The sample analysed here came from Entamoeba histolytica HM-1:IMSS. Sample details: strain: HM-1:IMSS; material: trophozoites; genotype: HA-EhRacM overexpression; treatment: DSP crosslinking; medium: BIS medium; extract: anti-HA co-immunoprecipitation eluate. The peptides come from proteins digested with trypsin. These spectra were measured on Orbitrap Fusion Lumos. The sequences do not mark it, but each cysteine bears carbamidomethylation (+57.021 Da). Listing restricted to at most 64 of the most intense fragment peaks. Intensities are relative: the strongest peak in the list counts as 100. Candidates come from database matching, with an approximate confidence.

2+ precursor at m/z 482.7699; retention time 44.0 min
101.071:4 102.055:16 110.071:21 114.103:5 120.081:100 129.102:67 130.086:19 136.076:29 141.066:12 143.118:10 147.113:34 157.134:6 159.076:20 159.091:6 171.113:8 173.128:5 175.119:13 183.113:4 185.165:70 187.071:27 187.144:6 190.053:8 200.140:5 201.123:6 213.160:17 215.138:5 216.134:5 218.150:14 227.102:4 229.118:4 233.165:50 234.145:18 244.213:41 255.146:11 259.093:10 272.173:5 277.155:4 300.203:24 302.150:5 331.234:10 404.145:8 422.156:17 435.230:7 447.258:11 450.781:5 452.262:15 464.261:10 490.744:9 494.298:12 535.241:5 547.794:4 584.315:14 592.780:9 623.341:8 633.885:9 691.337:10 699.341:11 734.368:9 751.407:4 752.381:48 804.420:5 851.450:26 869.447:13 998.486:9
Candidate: IVEEYLAK
How sure: 0.99
Alternatives: none in contention
Theoretical neutral mass: 963.5277 Da | Protein: Trafficking protein particle complex subunit (EHI_025820, C4M937) | Observed mass: 963.525 Da | Residues whose order the peaks leave open: none
Fragment ions: 102.055 Imm-E; 129.102 y1-H2O; 130.086 y1-NH3; 136.076 Imm-Y; 147.113 y1; 185.165 a2; 200.140 y2-H2O; 201.123 y2-NH3; 213.160 b2; 218.150 y2; 331.234 y3; 404.145 int EEY-H2O; 422.156 int EEY; 494.298 y4; 535.241 int EEYL; 623.341 y5; 734.368 y6-H2O; 752.381 y6; 851.450 y7
Probable co-eluting peptide: FIGEEGLDHGGVSK, 3+, precursor 482.24. Ions: 234.145 y2; 447.258 y5; 584.315 y6; 699.341 y7; 869.447 y9; 998.486 y10